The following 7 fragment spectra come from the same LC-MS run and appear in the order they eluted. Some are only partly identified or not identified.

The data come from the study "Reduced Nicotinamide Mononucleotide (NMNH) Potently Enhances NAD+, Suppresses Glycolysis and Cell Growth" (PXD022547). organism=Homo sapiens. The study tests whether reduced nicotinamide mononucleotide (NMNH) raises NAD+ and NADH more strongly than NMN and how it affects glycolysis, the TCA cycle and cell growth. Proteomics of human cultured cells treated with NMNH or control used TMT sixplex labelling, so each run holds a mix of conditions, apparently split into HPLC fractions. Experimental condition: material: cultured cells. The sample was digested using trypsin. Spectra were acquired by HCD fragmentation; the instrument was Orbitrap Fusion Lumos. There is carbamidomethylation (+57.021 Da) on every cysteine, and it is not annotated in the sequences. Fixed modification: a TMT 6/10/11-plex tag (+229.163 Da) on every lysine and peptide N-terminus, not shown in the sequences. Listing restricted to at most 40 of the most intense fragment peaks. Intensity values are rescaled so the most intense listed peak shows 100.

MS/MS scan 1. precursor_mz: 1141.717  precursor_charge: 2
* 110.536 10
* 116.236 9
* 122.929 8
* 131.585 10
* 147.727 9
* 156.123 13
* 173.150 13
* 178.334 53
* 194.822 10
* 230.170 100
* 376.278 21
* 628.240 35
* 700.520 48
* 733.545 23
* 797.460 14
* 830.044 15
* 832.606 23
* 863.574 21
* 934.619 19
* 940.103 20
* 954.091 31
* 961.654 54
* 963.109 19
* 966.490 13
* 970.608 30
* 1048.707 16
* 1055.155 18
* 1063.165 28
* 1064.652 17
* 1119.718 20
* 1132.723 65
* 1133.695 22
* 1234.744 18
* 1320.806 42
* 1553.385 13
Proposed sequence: LKYALTGDEVKK at M+1 (high)
Theoretical neutral mass: 2280.4228 Da
Annotated peaks: 376.278 = y1 +K; 733.545 = y2 +K; 832.606 = y3 +V; 961.654 = y4 +E; 1133.695 = y6 +GD; 1234.744 = y7 +T; 700.520 = b2 +LK; 863.574 = b3 +Y; 934.619 = b4 +A; 1320.806 = b8; 1132.723 = parent-NH3++; 230.170 = cleaved tag

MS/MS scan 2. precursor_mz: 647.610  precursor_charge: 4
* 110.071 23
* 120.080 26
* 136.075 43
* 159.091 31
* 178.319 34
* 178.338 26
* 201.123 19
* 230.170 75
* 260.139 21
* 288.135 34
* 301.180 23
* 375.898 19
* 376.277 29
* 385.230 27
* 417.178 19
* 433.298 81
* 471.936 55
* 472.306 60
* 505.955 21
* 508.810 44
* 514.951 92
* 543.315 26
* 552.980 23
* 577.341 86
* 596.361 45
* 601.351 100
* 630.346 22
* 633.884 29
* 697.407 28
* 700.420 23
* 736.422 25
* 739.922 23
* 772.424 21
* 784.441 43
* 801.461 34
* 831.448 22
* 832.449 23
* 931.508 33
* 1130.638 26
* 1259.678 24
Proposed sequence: NVTKDHIM[+15.9949]EIFSTYGK at M+1 (high)
Theoretical neutral mass: 2585.4132 Da
Annotated peaks: 376.277 = y1 +K; 433.298 = y2 +G; 596.361 = y3 +Y; 697.407 = y4 +T; 784.441 = y5 +S; 931.508 = y6 +F; 508.810 = b5++; 577.341 = b6++ +H; 385.230 = b6+++; 633.884 = b7++ +I; 471.936 = b8+++ +M[+15.9949]; 514.951 = b9+++ +E; 201.123 = int. VT; 110.071 = Imm-H; 120.080 = Imm-F; 136.075 = Imm-Y; 230.170 = cleaved tag

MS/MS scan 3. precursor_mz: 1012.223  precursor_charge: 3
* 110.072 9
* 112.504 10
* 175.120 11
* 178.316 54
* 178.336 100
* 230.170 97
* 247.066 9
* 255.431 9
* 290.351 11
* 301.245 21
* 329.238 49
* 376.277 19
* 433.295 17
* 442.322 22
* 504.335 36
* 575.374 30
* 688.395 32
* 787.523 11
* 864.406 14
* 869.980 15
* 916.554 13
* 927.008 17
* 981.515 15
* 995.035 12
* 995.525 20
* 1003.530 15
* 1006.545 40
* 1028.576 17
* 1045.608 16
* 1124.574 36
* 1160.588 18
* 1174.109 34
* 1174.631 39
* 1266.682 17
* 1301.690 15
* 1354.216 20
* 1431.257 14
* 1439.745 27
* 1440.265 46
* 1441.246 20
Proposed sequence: VIMDYESLEKANHEEVLAAGK at M+1 (fairly high) / VIMDYESLEKAN[+0.9840]HEEVLAAGK (very low)
Theoretical neutral mass: 3032.6461 Da
Annotated peaks (best match): 376.277 = y1 +K; 433.295 = y2 +G; 504.335 = y3 +A; 575.374 = y4 +A; 787.523 = y6 +VL; 916.554 = y7 +E; 1045.608 = y8 +E; 329.238 = b1 +V; 442.322 = b2 +I; 688.395 = b4 +MD; 995.035 = b13++; 1028.576 = y8-NH3; 301.245 = a1; 110.072 = Imm-H; 230.170 = cleaved tag

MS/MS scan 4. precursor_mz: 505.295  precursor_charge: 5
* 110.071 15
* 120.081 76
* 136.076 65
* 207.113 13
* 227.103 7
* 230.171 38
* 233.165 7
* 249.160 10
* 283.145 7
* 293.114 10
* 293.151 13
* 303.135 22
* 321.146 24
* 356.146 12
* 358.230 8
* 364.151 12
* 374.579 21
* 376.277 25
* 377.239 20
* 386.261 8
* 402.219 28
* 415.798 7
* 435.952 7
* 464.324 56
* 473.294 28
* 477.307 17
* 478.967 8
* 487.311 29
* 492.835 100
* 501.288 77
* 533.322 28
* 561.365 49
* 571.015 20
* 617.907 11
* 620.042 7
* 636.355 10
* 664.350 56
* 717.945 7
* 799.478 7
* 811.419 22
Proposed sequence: DGVYFLYEALHGPPKK at M+1 (high)
Theoretical neutral mass: 2520.4349 Da
Annotated peaks: 376.277 = y1 +K; 415.798 = y3++ +PK; 464.324 = y4++ +P; 492.835 = y5++ +G; 561.365 = y6++ +H; 374.579 = y6+++; 617.907 = y7++ +L; 435.952 = y8+++ +A; 717.945 = y9++ +E; 478.967 = y9+++; 799.478 = y10++ +Y; 533.322 = y10+++; 571.015 = y11+++ +L; 620.042 = y12+++ +F; 402.219 = b2 +DG; 501.288 = b3 +V; 664.350 = b4 +Y; 811.419 = b5 +F; 473.294 = a3; 636.355 = a4; 293.114 = int. YE; 364.151 = int. YEA; 110.071 = Imm-H; 120.081 = Imm-F; 136.076 = Imm-Y; 230.171 = cleaved tag

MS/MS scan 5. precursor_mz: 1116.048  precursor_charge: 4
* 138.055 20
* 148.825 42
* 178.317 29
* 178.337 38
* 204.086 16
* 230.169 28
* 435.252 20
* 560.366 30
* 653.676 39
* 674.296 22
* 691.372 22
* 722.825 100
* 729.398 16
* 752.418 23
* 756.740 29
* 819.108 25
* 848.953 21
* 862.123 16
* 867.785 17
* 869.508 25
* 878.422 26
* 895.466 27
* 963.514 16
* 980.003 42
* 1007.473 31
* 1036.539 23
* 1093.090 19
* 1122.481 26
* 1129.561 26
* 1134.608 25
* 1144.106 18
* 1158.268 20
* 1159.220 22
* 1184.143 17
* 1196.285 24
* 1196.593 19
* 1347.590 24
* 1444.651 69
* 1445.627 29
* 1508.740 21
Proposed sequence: LFFDKRDNSDFDLLTVSETANEPPQDEGNSFNSPR at M+1 (fairly high)
Theoretical neutral mass: 4459.1610 Da
Annotated peaks: 878.422 = y8; 1007.473 = y9 +E; 1122.481 = y10 +D; 1347.590 = y12 +PQ; 674.296 = y12++; 1444.651 = y13 +P; 722.825 = y13++; 752.418 = b4; 848.953 = b10++; 980.003 = b12++ +FD; 653.676 = b12+++; 1036.539 = b13++ +L; 691.372 = b13+++; 1093.090 = b14++ +L; 867.785 = b18+++; 1508.740 = b22++; 1134.608 = b15-H2O++; 1184.143 = b16-H2O++; 230.169 = cleaved tag

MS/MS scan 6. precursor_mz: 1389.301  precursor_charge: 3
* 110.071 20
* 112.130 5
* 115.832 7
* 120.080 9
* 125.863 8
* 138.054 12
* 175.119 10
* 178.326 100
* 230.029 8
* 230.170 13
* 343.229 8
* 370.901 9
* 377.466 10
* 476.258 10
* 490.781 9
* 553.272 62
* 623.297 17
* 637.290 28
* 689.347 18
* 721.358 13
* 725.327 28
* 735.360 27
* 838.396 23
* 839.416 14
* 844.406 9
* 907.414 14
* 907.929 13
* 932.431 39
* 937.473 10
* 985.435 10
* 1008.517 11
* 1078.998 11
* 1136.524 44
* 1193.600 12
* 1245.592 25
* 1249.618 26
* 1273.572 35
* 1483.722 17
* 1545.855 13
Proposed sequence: GSWEQDFGHPVSQESSWSQEYSFGPSAVLGDFGSSR at M+2 (fairly high)
Theoretical neutral mass: 4162.8772 Da
Annotated peaks: 175.119 = y1 +R; 553.272 = y5; 725.327 = y7 +GD; 838.396 = y8 +L; 937.473 = y9 +V; 1008.517 = y10 +A; 1249.618 = y13 +GPS; 1483.722 = y15 +SF; 689.347 = b4; 932.431 = b6 +QD; 1136.524 = b8 +FG; 1273.572 = b9 +H; 637.290 = b9++; 735.360 = b11++ +PV; 907.414 = b14++ +SQE; 985.435 = b16-H2O++; 1245.592 = a9; 110.071 = Imm-H; 120.080 = Imm-F; 230.170 = cleaved tag

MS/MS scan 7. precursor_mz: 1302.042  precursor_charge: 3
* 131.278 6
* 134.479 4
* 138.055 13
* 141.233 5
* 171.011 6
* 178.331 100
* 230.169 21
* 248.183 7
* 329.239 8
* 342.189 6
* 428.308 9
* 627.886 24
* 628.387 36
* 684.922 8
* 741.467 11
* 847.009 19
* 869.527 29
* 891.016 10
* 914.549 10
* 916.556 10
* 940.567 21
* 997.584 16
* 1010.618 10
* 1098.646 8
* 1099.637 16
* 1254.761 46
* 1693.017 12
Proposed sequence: VVAELQAGTCFINNYNVSPVELPFGGYKK at M+2 (medium) / VVAELQAGTCFINNYN[+0.9840]VSPVELPFGGYKK at M+1 (very low) / VVAELQAGTCFIN[+0.9840]NYNVSPVELPFGGYKK at M+1 (very low) / VVAELQAGTCFINN[+0.9840]YNVSPVELPFGGYKK at M+1 (very low)
Annotated peaks (best match): 1254.761 = y7; 627.886 = y7++; 1693.017 = y11; 847.009 = y11++; 329.239 = b1 +V; 428.308 = b2 +V; 628.387 = b4 +AE; 741.467 = b5 +L; 869.527 = b6 +Q; 940.567 = b7 +A; 997.584 = b8 +G; 1098.646 = b9 +T; 230.169 = cleaved tag